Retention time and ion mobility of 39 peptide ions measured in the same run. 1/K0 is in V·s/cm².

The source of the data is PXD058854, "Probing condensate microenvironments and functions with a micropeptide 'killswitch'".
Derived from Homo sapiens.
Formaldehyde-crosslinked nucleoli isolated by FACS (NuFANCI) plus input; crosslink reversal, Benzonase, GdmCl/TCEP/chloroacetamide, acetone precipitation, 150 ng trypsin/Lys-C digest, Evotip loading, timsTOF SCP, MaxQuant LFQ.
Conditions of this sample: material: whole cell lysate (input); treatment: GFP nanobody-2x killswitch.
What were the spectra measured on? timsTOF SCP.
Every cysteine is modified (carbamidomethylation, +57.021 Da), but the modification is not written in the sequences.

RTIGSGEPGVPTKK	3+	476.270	13.2	0.818
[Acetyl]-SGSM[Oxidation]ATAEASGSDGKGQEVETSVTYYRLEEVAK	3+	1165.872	36.3	1.213
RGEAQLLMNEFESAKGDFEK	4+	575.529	43.5	0.902
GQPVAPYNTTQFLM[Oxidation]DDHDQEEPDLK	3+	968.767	37.8	1.093
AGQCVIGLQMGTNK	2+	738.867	31.4	0.992
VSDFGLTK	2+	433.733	24.8	0.775
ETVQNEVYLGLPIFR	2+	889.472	55.6	1.112
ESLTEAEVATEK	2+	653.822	21.3	0.958
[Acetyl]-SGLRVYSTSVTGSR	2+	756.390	29.5	1.091
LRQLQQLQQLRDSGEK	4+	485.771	26.1	0.818
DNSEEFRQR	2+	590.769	11.7	0.884
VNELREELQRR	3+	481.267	17.7	0.745
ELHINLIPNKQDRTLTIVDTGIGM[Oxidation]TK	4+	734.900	42.3	0.956
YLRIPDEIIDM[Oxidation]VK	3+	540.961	43.7	0.812
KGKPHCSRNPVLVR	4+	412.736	11.2	0.802
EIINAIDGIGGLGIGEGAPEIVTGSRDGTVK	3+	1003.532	51.8	1.186
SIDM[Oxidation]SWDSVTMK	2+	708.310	34.1	0.979
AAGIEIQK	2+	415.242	17.7	0.761
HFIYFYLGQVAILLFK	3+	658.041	64.1	0.943
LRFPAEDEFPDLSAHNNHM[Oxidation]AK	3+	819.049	35.5	1.053
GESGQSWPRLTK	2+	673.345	23.3	0.958
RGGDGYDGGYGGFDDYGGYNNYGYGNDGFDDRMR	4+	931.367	37.2	1.001
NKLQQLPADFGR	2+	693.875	28.2	0.975
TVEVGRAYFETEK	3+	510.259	26.0	0.777
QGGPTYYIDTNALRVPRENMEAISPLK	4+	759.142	44.8	0.985
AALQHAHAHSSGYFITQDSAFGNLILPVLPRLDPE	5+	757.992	58.2	1.023
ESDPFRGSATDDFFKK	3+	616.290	32.5	0.919
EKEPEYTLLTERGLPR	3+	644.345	33.6	0.922
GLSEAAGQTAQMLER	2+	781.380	34.4	1.033
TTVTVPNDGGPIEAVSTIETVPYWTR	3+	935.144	55.0	1.070
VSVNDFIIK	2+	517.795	40.5	0.836
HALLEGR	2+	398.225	14.1	0.784
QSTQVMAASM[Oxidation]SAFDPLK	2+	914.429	38.8	1.135
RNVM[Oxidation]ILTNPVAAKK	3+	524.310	22.3	0.828
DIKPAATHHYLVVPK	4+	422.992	22.9	0.782
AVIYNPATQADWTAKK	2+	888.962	30.8	1.135
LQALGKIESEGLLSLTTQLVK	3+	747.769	56.7	1.048
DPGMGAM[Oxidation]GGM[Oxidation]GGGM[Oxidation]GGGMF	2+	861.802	32.6	1.046
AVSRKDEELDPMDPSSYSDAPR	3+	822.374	28.9	0.976